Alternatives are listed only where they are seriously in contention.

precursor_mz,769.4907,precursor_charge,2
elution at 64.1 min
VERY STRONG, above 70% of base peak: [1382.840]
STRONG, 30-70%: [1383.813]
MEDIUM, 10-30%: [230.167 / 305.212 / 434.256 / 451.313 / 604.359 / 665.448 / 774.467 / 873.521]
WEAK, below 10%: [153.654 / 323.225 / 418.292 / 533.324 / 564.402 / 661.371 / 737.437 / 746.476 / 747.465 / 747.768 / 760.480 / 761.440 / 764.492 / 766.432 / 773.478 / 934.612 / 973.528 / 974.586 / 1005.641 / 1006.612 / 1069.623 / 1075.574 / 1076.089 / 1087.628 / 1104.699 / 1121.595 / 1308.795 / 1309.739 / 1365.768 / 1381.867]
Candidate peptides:
1. (+304.21)-EVAGLVTLK(+304.21) (prob. 0.99)
Calculated monoisotopic mass: 1536.9736 Da
Explained intensity: 32%
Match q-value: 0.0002
Measured neutral mass: 1536.967 Da
Fragment annotation:
451.313  y1
564.402  y2
665.448  y3
934.612  y6
1005.641  y7
434.256  b1
533.324  b2
604.359  b3
661.371  b4
774.467  b5
873.521  b6
974.586  b7
760.480  prec-H2O^2
305.212  cleaved tag

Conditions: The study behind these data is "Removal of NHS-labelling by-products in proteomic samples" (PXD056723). Species listed for the study: Homo sapiens and Bos taurus. Sample conditions: strain: Expi293; material: cell line tryptic peptides; treatment: Tris quench. Protein cleavage by trypsin. Instrument used: Orbitrap Ascend. Fragmentation used: HCD.